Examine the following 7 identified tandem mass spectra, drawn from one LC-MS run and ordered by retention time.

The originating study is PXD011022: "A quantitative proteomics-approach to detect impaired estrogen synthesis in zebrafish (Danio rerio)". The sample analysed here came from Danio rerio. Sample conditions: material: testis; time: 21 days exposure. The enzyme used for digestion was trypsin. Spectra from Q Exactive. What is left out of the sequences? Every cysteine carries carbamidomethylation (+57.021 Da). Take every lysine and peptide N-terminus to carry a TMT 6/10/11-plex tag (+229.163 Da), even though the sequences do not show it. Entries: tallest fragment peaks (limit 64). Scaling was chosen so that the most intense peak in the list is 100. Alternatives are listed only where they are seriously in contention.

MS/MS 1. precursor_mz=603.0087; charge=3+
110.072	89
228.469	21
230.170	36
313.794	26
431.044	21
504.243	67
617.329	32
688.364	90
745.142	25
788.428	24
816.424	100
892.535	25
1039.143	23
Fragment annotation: 892.535 (y8+); 504.243 (b2+ +CN); 617.329 (b3+ +L); 688.364 (b4+ +A); 816.424 (b5+ +Q); 788.428 (a5+); 110.072 (immonium H); 230.170 (intact tag)
Shortlist:
1. CNLAQVPVHAVITR	very likely, 90%
Modified residues: only the fixed ones
Cleavages seen: 5 of 13
Neutral mass: 1806.004 Da

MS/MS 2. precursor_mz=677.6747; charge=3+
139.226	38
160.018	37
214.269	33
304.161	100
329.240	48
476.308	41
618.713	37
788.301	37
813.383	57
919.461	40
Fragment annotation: 304.161 (y2+ +ER); 813.383 (y7+); 329.240 (b1+ +V); 476.308 (b2+ +F); 919.461 (b6+)
Shortlist:
1. VFPGCEVTVGHVTDER	very likely, 90%
Modified residues: only the fixed ones
Cleavages seen: 5 of 15
Neutral mass: 2030.002 Da

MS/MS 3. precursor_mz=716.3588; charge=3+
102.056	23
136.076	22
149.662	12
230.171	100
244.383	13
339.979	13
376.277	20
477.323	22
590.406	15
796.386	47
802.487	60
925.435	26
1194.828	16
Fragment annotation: 376.277 (y1+ +K); 477.323 (y2+ +T); 590.406 (y3+ +L); 802.487 (y5+ +PD); 796.386 (b5+); 925.435 (b6+ +E); 102.056 (immonium E); 136.076 (immonium Y); 230.171 (intact tag)
Shortlist:
1. MNYSAEQEYPDLTK	very likely, 90%
Modified residues: only the fixed ones
Cleavages seen: 6 of 13
Neutral mass: 2146.055 Da

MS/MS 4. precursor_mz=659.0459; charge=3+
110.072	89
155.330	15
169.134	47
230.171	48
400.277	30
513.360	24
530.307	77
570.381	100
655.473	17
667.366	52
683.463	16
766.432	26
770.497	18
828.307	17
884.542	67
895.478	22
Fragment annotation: 530.307 (y5+); 667.366 (y6+ +H); 766.432 (y7+ +V); 895.478 (y8+ +E); 400.277 (b2+ +GI); 513.360 (b3+ +I); 570.381 (b4+ +G); 683.463 (b5+ +L); 770.497 (b6+ +S); 884.542 (b8+ +GG); 655.473 (a5+); 110.072 (immonium H); 230.171 (intact tag)
Shortlist:
1. GIIGLSGGPVEVHGLQGR	near certain, 99%
Modified residues: only the fixed ones
Cleavages seen: 10 of 17
Neutral mass: 1974.116 Da

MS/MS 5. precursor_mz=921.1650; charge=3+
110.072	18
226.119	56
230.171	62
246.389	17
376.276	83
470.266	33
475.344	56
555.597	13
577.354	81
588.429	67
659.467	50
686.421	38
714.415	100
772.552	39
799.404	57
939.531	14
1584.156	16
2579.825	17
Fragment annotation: 376.276 (y1+ +K); 475.344 (y2+ +V); 588.429 (y3+ +L); 659.467 (y4+ +A); 772.552 (y5+ +I); 577.354 (b3+ +VFT); 714.415 (b4+ +H); 939.531 (b6+ +PQ); 470.266 (b6++); 686.421 (a4+); 226.119 (internal PQ); 110.072 (immonium H); 230.171 (intact tag)
Shortlist:
1. VFTHPQYNSNTIENDIALVK	very likely, 90%
Modified residues: only the fixed ones
Cleavages seen: 8 of 19
Neutral mass: 2760.473 Da

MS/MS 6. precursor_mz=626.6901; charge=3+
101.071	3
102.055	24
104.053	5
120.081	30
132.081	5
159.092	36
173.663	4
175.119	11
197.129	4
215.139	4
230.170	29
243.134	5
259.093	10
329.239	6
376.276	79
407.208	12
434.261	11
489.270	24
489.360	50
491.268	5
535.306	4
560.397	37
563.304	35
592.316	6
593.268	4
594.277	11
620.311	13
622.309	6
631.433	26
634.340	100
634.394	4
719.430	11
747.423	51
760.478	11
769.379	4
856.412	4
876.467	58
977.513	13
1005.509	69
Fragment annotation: 376.276 (y1+ +K); 489.360 (y2+ +I); 560.397 (y3+ +A); 631.433 (y4+ +A); 760.478 (y5+ +E); 434.261 (b2+ +GF); 563.304 (b3+ +E); 634.340 (b4+ +A); 747.423 (b5+ +L); 876.467 (b6+ +E); 1005.509 (b7+ +E); 535.306 (a3+); 719.430 (a5+); 977.513 (a7+); 215.139 (internal LE-CO); 243.134 (internal LE); 259.093 (internal EE); 102.055 (immonium E); 120.081 (immonium F); 230.170 (intact tag)
Shortlist:
1. GFEALEEIEAAIK	near certain, 99%
Modified residues: only the fixed ones
Cleavages seen: 11 of 12
Neutral mass: 1877.048 Da

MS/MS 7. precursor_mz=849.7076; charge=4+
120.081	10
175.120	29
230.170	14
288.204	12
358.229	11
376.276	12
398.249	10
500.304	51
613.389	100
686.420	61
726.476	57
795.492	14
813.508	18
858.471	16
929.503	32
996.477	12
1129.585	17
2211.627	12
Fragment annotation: 175.120 (y1+ +R); 288.204 (y2+ +L); 686.420 (y6+); 858.471 (y8+ +GD); 929.503 (y9+ +A); 1129.585 (y11+ +AE); 358.229 (b1+ +Q); 500.304 (b3+ +AA); 613.389 (b4+ +I); 726.476 (b5+ +I); 813.508 (b6+ +S); 795.492 (b6-H2O+); 230.170 (intact tag)
Shortlist:
1. QAAIISAEGDSQAALLIANSLAEAGDGLVELR	very likely, 90%
Modified residues: only the fixed ones
Cleavages seen: 11 of 31
Neutral mass: 3394.801 Da